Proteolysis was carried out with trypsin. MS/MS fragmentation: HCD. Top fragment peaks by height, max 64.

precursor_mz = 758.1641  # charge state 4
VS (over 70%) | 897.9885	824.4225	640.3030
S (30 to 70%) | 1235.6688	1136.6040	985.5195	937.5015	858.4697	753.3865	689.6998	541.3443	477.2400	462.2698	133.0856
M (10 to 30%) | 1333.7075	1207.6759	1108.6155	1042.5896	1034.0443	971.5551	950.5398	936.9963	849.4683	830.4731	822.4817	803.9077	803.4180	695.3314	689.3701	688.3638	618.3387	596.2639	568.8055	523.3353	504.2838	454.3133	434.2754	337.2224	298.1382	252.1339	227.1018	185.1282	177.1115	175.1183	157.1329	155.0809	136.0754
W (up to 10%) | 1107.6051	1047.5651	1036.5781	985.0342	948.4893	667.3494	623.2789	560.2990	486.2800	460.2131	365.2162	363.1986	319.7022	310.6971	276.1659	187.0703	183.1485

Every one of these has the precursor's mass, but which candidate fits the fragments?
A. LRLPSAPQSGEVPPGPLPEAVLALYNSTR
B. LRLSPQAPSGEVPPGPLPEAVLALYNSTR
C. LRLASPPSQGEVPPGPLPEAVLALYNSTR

Option C. Matched ions (b and y): 21 for A, 20 for B and 23 for C.

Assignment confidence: 99%
Ions assigned: Imm-Y at 136.0754; int PG at 155.0809; int LA-CO at 157.1329; y1 at 175.1183; int LA at 185.1282; int GE at 187.0703; int PE at 227.1018; int PPG at 252.1339; y2 at 276.1659; int PEA at 298.1382; b6-H2O 2+ at 310.6971; b6 2+ at 319.7022; y3 at 363.1986; int PGPL at 365.2162; b4 at 454.3133; y4-NH3 at 460.2131; int PPGPL at 462.2698; y4 at 477.2400; b10 2+ at 504.2838; b5-H2O at 523.3353; b5 at 541.3443; b11 2+ at 568.8055; int PPSQGE at 596.2639; b12 2+ at 618.3387; y5-NH3 at 623.2789; y5 at 640.3030; y6 at 753.3865; b8 at 822.4817; y7 at 824.4225; y16 2+ at 849.4683; y17 2+ at 897.9885; y8 at 937.5015; b9 at 950.5398; y9 at 1036.5781; y10 at 1107.6051; a11 at 1108.6155; b11 at 1136.6040; a12 at 1207.6759; b12 at 1235.6688; y12 at 1333.7075